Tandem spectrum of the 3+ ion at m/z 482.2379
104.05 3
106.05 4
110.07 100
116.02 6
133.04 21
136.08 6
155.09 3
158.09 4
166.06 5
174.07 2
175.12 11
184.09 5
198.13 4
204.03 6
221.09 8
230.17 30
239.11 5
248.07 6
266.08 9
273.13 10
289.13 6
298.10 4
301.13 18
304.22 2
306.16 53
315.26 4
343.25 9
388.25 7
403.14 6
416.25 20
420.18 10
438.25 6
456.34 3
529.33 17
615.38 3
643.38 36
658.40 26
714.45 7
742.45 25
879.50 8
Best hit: (tmt)-WLNVHYHC(cam)S - 99%
Modifications: a TMT 6/10/11-plex tag on the N-terminus and carbamidomethylation on C8 | Calculated monoisotopic mass: 1443.6920 Da | Intensity explained: 65% | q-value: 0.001 | Protein: Calcium/calmodulin-dependent protein kinase type II subunit gamma (CAMK2G, Q13555) | Measured neutral mass: 1443.692 Da | Cleavage: one end was not made by the enzyme
Labelled peaks:
106.05,y1 +S
266.08,y2 +C(cam)
403.14,y3 +H
416.25,b1 +(tmt)-W
529.33,b2 +L
643.38,b3 +N
742.45,b4 +V
879.50,b5 +H
248.07,y2-H2O
388.25,a1
615.38,a3
714.45,a4
273.13,int. HY-CO
298.10,int. HC(cam)
301.13,int. HY
110.07,H immonium
133.04,C(cam) immonium
136.08,Y immonium
230.17,whole tag

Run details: Sample source (organism): Homo sapiens. Digestion enzyme: trypsin.